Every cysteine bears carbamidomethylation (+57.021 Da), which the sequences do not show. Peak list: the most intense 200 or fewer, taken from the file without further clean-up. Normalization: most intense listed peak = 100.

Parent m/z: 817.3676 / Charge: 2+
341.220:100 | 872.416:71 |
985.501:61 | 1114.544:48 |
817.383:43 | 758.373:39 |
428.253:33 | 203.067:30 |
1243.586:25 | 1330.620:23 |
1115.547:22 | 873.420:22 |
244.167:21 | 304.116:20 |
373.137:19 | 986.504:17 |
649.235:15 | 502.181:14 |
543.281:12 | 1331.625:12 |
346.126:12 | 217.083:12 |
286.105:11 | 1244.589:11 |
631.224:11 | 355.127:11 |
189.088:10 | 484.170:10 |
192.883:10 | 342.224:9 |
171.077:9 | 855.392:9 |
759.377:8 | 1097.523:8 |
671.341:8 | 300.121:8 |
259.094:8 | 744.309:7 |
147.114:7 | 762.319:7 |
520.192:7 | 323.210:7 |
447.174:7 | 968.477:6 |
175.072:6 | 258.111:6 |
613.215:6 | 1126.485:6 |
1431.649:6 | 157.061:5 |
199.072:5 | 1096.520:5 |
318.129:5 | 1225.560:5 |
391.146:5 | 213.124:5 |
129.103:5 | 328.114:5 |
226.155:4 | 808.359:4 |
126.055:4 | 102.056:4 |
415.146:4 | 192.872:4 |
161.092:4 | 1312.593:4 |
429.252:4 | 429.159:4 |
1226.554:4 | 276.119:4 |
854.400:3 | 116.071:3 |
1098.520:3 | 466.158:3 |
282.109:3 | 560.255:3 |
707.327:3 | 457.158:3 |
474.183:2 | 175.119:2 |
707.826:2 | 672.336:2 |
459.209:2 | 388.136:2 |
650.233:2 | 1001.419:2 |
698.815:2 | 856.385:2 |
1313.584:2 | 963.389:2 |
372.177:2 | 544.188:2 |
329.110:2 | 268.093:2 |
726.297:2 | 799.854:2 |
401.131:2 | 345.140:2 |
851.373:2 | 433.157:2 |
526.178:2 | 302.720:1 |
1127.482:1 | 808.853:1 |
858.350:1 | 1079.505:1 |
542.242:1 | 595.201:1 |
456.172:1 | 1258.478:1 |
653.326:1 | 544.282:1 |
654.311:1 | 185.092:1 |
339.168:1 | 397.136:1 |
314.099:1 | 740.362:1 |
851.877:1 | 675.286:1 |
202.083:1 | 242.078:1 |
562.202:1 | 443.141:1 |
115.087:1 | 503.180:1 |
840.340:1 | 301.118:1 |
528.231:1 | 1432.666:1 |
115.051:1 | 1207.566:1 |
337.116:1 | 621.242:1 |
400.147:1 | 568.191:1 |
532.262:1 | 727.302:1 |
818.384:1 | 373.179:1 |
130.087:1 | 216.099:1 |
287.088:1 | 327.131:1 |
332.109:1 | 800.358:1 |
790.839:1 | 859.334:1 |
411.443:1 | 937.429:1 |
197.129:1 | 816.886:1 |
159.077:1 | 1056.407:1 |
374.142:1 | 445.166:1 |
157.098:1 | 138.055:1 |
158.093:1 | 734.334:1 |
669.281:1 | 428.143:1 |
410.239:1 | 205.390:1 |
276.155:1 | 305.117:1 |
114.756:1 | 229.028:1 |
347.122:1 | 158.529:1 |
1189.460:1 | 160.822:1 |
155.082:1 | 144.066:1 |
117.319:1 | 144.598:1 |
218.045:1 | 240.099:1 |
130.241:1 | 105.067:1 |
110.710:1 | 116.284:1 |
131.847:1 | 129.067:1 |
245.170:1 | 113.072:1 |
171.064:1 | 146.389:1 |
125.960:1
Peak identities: 147.114 (y1); 244.167 (y2); 341.220 (y3); 428.253 (y4); 543.281 (y5); 671.341 (y6); 758.373 (y7); 872.416 (y8); 985.501 (y9); 1114.544 (y10); 1243.586 (y11); 1330.620 (y12); 203.067 (b2); 304.116 (b3); 391.146 (b4); 520.192 (b5); 649.235 (b6); 762.319 (b7); 963.389 (b9); 129.103 (y1-H2O); 130.087 (y1-NH3); 226.155 (y2-H2O); 323.210 (y3-H2O); 410.239 (y4-H2O); 653.326 (y6-H2O); 654.311 (y6-NH3); 740.362 (y7-H2O); 854.400 (y8-H2O); 855.392 (y8-NH3); 968.477 (y9-NH3); 1097.523 (y10-NH3); 707.327 (y13-H2O++); 286.105 (b3-H2O); 373.137 (b4-H2O); 502.181 (b5-H2O); 631.224 (b6-H2O); 744.309 (b7-H2O); 858.350 (b8-H2O); 859.334 (b8-NH3); 1189.460 (b11-NH3); 175.072 (a2); 276.119 (a3); 621.242 (a6); 808.359 (precursor-H2O++); 157.098 (internal-SP-CO); 161.092 (internal-TS-CO); 171.077 (internal-TS-H2O); 185.092 (internal-SP); 189.088 (internal-TS); 199.072 (internal-DT-H2O); 202.083 (internal-NS); 216.099 (internal-SQ); 217.083 (internal-DT); 259.094 (internal-EE); 282.109 (internal-DSP-H2O); 300.121 (internal-DSP); 318.129 (internal-TSE); 328.114 (internal-SEE-H2O); 346.126 (internal-SEE); 372.177 (internal-EEL); 433.157 (internal-DTSE); 447.174 (internal-TSEE); 459.209 (internal-SEEL); 102.056 (immonium E); 245.170 (y2 M+1); 305.117 (b3 M+1); 342.224 (y3 M+1); 374.142 (b4-H2O M+1); 429.252 (y4 M+1); 503.180 (b5-H2O M+1); 544.282 (y5 M+1); 650.233 (b6 M+1); 707.826 (y13-H2O++ M+1); 759.377 (y7 M+1); 808.853 (precursor-H2O++ M+1); 873.420 (y8 M+1); 986.504 (y9 M+1); 1098.520 (y10-NH3 M+1); 1115.547 (y10 M+1); 1244.589 (y11 M+1); 1331.625 (y12 M+1)
Candidates: {"SDTSEELNSQDSPPK": 0.99}
Modifications: none
Molecular formula: C65H104N18O31
Explained intensity: 78%
Taxon: Homo sapiens
Order taken from the database: S1-D2

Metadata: This one is from Homo sapiens. Sample conditions: material: saliva; clinical group: healthy; fraction: 5. The experiment used HCD for fragmentation.